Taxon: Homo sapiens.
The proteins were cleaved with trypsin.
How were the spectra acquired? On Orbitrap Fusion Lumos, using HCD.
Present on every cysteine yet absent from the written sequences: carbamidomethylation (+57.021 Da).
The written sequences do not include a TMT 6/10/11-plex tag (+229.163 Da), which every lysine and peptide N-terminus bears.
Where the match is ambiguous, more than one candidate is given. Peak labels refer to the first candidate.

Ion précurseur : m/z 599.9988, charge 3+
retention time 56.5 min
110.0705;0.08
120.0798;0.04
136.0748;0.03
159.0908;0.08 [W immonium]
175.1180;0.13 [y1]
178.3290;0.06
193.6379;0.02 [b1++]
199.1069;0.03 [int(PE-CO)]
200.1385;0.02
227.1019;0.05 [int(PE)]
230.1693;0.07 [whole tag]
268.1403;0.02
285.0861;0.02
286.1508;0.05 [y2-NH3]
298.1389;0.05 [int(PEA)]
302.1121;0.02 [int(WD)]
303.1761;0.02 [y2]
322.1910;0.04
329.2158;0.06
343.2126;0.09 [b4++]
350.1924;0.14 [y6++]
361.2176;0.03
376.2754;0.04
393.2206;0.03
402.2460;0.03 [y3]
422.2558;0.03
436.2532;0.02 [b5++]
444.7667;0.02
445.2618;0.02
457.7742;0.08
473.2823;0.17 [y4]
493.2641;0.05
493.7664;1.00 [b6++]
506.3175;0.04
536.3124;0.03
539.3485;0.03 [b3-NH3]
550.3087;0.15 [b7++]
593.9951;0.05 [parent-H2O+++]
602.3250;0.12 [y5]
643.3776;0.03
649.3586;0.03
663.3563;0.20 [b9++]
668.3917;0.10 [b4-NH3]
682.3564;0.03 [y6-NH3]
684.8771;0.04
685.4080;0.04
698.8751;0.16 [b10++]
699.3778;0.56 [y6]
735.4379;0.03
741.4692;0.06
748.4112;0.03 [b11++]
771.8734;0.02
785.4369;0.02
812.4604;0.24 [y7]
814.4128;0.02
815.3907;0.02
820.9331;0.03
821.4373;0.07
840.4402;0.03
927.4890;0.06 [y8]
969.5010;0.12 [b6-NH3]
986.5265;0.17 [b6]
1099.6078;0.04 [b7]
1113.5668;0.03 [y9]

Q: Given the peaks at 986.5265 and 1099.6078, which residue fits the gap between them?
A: With a residue mass of 113.0841, leucine or isoleucine (L/I) matches the gap of 113.0813.

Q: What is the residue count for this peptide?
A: Residues: 13.

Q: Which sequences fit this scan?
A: RLGEWDLPEAVQR (0.99)

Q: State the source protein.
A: Threonine--tRNA ligase, mitochondrial (TARS2, Q9BW92), residues 690 to 702.